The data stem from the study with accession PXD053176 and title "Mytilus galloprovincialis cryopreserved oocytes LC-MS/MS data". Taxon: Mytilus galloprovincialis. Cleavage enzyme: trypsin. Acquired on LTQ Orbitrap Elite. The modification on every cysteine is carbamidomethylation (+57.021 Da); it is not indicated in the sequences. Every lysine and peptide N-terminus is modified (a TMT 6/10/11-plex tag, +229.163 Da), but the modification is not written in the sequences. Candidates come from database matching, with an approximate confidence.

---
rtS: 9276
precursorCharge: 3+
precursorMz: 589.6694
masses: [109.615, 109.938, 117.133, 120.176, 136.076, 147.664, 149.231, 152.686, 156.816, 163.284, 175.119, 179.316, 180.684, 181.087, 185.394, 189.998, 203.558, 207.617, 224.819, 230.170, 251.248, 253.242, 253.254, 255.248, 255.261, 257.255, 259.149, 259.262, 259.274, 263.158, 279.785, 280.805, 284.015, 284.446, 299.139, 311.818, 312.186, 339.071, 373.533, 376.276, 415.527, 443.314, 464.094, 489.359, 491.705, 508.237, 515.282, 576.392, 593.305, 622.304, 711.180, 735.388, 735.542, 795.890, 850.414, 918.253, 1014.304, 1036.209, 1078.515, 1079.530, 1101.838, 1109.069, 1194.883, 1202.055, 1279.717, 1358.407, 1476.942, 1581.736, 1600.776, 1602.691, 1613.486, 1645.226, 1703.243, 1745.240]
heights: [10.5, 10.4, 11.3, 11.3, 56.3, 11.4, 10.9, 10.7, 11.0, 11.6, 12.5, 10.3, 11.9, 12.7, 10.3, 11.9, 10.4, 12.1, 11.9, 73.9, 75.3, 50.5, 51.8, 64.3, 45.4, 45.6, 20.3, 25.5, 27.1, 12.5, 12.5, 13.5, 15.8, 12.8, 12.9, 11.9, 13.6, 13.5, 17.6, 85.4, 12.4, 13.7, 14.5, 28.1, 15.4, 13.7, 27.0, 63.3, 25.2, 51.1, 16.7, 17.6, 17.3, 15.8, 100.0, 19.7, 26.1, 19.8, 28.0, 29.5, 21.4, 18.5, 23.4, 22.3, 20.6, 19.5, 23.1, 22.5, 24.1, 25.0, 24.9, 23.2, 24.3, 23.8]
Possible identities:
1. NYDLDLDLSLK [confident, 99%]
Theoretical neutral mass: 1765.9868 Da
Precursor error: -0.2 ppm
Share of listed intensity explained: 26%
Bonds covered: 6 of 10
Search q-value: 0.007
Observed mass: 1765.986 Da
Residues whose order the peaks leave open: N1-D3, L6-L8
Matched peaks:
136.076  immonium Y
230.170  whole tag
376.276  y1
489.359  y2
576.392  y3
622.304  b3
735.388  b4
850.414  b5